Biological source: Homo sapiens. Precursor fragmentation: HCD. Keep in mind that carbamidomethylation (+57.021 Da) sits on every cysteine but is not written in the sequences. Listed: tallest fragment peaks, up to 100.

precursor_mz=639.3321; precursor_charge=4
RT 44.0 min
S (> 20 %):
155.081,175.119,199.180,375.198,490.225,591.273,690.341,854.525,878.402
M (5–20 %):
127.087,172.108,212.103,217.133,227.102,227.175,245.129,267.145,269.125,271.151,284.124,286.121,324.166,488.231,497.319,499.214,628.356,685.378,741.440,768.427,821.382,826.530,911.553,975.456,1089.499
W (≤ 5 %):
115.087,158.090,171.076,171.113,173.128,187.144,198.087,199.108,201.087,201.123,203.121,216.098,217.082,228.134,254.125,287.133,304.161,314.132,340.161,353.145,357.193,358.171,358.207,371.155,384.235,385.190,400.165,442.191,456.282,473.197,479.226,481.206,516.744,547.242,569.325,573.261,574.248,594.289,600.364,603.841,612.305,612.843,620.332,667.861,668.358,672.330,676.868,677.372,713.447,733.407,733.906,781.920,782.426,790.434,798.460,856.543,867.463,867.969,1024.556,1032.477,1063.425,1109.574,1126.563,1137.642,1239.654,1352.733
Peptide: IINRPFLGPESQLGGPGMVTDAER 99%
Elemental formula: C111H180N32O35S
Calculated mass: 2553.3010 Da
Precursor neutral mass: 2553.299 Da
Residues whose order the peaks leave open: N3-R4, P5-F6, P9-E10
Peak annotations: int. GP-CO (127.087), int. GP (155.081), y1-NH3 (158.090), int. LG (171.113), int. VT-CO (173.128), y1 (175.119), int. SQ-H2O (198.087), int. PE-CO (199.108), a2 (199.180), int. AE (201.087), int. VT (201.123), int. GGP (212.103), int. SQ (216.098), int. ES (217.082), int. PF-CO (217.133), int. PE (227.102), b2 (227.175), int. IN (228.134), int. PF (245.129), int. GGPG (269.125), int. NR (271.151), int. GPE (284.124), int. PGM (286.121), y2-NH3 (287.133), y2 (304.161), int. PES (314.132), y3-NH3 (358.171), int. GPES (371.155), y3 (375.198), int. INR (384.235), int. PGMV (385.190), int. PESQ (442.191), y4-NH3 (473.197), y9-H2O^2+ (479.226), y9^2+ (488.231), y4 (490.225), b4 (497.319), y10^2+ (516.744), b10^2+ (569.325), y5-H2O (573.261), y5-NH3 (574.248), y5 (591.273), b11-H2O^2+ (603.841), b11^2+ (612.843), b12-H2O^2+ (667.861), b12-NH3^2+ (668.358), y6-H2O (672.330), b12^2+ (676.868), b12^2+ isotope (677.372), y6 (690.341), a6 (713.447), b13^2+ (733.407), b13^2+ isotope (733.906), b6 (741.440), b15-NH3^2+ (781.920), b15-NH3^2+ isotope (782.426), b15^2+ (790.434), y7 (821.382), a7 (826.530), b7 (854.525), b17^2+ (867.463), b17^2+ isotope (867.969), y8 (878.402), b8 (911.553), y9 (975.456), y10 (1032.477), y11 (1089.499), b10 (1137.642), b12 (1352.733)